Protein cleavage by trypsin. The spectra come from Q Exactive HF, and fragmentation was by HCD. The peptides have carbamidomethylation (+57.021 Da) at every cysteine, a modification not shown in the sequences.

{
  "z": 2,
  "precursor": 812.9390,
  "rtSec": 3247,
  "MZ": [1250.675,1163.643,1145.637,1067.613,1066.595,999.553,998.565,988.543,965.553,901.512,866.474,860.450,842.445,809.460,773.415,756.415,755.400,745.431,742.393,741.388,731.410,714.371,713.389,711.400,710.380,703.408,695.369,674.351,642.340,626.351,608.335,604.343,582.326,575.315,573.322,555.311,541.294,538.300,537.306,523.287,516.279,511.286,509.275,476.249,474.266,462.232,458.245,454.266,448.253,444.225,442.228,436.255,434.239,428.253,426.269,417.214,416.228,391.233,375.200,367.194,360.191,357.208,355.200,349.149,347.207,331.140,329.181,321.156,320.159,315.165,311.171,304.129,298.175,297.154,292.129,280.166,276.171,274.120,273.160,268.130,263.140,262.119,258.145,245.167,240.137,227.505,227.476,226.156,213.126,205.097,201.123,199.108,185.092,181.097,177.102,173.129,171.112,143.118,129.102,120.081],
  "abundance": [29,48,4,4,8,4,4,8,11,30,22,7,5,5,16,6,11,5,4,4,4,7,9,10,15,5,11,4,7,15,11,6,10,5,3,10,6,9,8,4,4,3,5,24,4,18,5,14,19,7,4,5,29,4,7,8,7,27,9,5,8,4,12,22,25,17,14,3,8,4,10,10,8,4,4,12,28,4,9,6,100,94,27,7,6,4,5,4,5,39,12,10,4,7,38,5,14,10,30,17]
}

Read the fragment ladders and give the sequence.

The 2+ precursor ion, m/z 812.9390, has neutral mass 1623.863 Da.

y series, read from the C-terminus, starting from water plus a proton (19.018):
y2 263.140: +244.122 = maybe F + P, or L/I + M; order not shown
y3 391.233: +128.093 = K
y4 538.300: +147.067 = F
y6 710.380: +172.080 = maybe A + T; order not shown
y7 809.460: +99.080 = V
y8 866.474: +57.014 = G
y9 965.553: +99.079 = V
y10 1066.595: +101.042 = T
y11 1163.643: +97.048 = P
y12 1250.675: +87.032 = S
Interval from the last y ion to the full peptide (MH+): 374.20 = a gap that this step does not resolve

b series read N-terminus first; origin at a proton (1.007):
b2 205.097: +204.090 = maybe F + G; order not shown
b3 262.119: +57.022 = G
b4 375.200: +113.081 = L/I
b5 462.232: +87.032 = S

Combined: <gap 204.090>GLSPTVGV<gap 172.080>FK<gap 244.122>. These steps give only the mass of each gap. L = Leu or Ile.

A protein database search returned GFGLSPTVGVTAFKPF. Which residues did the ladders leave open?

The gap of 204.090 is GF, calculated 204.090.
The gap of 172.080 is TA, calculated 172.085.
The gap of 244.122 is PF, calculated 244.121.
Total: 1623.866 Da calculated, 1623.863 Da from the precursor.

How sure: 0.99
Assignments: 263.140 is y2 +PF; 391.233 is y3 +K; 538.300 is y4 +F; 710.380 is y6 +TA; 809.460 is y7 +V; 866.474 is y8 +G; 965.553 is y9 +V; 1066.595 is y10 +T; 1163.643 is y11 +P; 582.326 is y11(2+); 1250.675 is y12 +S; 205.097 is b2 +GF; 262.119 is b3 +G; 375.200 is b4 +L; 462.232 is b5 +S; 474.266 is y9-18(2+); 1145.637 is y11-18; 573.322 is y11-18(2+); 444.225 is b5-18; 741.388 is b8-18; 177.102 is a2; 347.207 is a4; 434.239 is a5; 143.118 is int GL-28; 171.112 is int GL; 173.129 is int LS-28; 181.097 is int PT-18; 185.092 is int SP; 199.108 is int PT; 201.123 is int LS; 226.156 is int KP; 258.145 is int GLS; 276.171 is int FK; 280.166 is int LSP-18; 298.175 is int LSP; 320.159 is int TAF; 329.181 is int GVTA; 355.200 is int GLSP; 448.253 is int TAFK; 454.266 is int PTVGV; 555.311 is int PTVGVT; 120.081 is imm(F)